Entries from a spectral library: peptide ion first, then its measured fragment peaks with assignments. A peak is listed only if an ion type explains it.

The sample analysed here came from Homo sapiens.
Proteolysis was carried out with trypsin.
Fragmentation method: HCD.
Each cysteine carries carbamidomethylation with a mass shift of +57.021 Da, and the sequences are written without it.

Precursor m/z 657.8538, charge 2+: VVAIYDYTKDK
129.103 86 y1-H2O
130.087 39 y1-NH3
136.076 123 imm Y
143.118 14 internal VA-CO
147.113 78 y1
157.134 107 internal AI-CO
171.114 23 internal VA
171.150 999 a2
185.129 68 internal AI
199.145 818 b2
262.141 77 y2
270.182 765 b3
284.197 18 internal VAI
355.271 145 a4
383.267 116 b4
390.237 25 y3
466.726 24 y7++
491.287 36 y4
558.784 459 y9++
608.321 136 y10++
654.348 125 y5
769.373 136 y6
806.412 65 b7-H2O
914.429 20 y7-H2O
932.439 554 y7
1116.560 579 y9
Match confidence: very high, 99%